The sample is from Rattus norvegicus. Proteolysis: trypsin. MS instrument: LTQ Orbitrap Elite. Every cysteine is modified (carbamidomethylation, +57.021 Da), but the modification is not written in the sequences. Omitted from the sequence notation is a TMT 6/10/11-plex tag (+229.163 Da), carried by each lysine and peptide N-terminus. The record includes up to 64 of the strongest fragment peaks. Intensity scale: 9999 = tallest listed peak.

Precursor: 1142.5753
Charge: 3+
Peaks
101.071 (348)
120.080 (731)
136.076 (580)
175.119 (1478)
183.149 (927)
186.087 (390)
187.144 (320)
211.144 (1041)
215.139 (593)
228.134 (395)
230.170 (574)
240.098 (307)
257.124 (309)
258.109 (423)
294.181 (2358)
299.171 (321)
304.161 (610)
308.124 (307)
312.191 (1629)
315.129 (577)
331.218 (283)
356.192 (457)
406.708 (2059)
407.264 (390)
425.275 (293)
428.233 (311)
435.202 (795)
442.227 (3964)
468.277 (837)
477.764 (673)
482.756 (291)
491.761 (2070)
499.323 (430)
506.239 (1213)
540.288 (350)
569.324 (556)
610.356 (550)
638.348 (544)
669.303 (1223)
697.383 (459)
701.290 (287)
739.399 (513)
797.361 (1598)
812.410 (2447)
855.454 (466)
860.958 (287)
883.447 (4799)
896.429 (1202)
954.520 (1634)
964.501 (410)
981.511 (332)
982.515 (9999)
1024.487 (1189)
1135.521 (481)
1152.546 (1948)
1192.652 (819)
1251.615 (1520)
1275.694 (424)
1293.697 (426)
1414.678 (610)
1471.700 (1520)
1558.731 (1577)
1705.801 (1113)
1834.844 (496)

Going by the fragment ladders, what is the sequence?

The precursor sits at m/z 1142.5753 with charge 3+, so the neutral mass is 3424.704 Da.

y ions in order from the C-terminus, measured from water plus a proton (19.018):
y1 175.119: +156.101 = R
y2 304.161: +129.042 = E
y3 435.202: +131.041 = M
y4 506.239: +71.037 = A
y5 669.303: +163.064 = Y
y6 797.361: +128.058 = Q
y7 896.429: +99.068 = V
y8 1024.487: +128.058 = Q
y9 1152.546: +128.059 = Q
y10 1251.615: +99.069 = V
y11 1414.678: +163.063 = Y
y12 1471.700: +57.022 = G
y13 1558.731: +87.031 = S
y14 1705.801: +147.070 = F
y15 1834.844: +129.043 = E
Subtracting the last y ion from MH+: 1590.87 = an open gap

With a proton (1.007) as the starting point, the b ladder from the N-terminus reads:
b1 331.218: +330.211 = T with the terminal +229.16
b2 468.277: +137.059 = H
b3 569.324: +101.047 = T
b4 697.383: +128.059 = Q
b5 812.410: +115.027 = D
b6 883.447: +71.037 = A
b7 982.515: +99.068 = V
b9 1192.652: +210.137 = a gap that could be L/I + P
b10 1293.697: +101.045 = T

Between the cleavages of b 1293.697 and y 1834.844, by the precursor mass: 298.18 = an open gap

Result: THTQDAV[210.137 Da]T[298.18 Da]EFSGYVQQVQYAMER, incomplete where a mass is shown.

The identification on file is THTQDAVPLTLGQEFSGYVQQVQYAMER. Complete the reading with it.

210.137 = PL (calculated 210.137)
298.18 = LGQ (calculated 298.164)
The whole peptide comes to 3424.692 Da, against 3424.704 measured.

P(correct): 0.99
Peak assignments:
- immonium Q, 101.071
- immonium F, 120.080
- immonium Y, 136.076
- y1, 175.119
- internal PL-CO, 183.149
- internal GQ, 186.087
- internal LT-CO, 187.144
- internal PL, 211.144
- internal LT, 215.139
- internal VQ, 228.134
- whole tag, 230.170
- internal QE-H2O, 240.098
- internal QQ, 257.124
- internal QE, 258.109
- internal PLT-H2O, 294.181
- internal LGQ, 299.171
- y2, 304.161
- internal SGY, 308.124
- internal PLT, 312.191
- internal QDA, 315.129
- b1, 331.218
- internal VQQ, 356.192
- b5(2+), 406.708
- internal PLTL, 425.275
- y3, 435.202
- b6(2+), 442.227
- b2, 468.277
- b7-H2O(2+), 482.756
- b7(2+), 491.761
- y4, 506.239
- b8(2+), 540.288
- b3, 569.324
- internal PLTLGQ, 610.356
- b10-H2O(2+), 638.348
- y5, 669.303
- b4, 697.383
- y6, 797.361
- b5, 812.410
- a6, 855.454
- b14(2+), 860.958
- b6, 883.447
- y7, 896.429
- a7, 954.520
- b7-H2O, 964.501
- b7, 982.515
- y8, 1024.487
- y9-NH3, 1135.521
- y9, 1152.546
- b9, 1192.652
- y10, 1251.615
- b10-H2O, 1275.694
- b10, 1293.697
- y11, 1414.678
- y12, 1471.700
- y13, 1558.731
- y14, 1705.801
- y15, 1834.844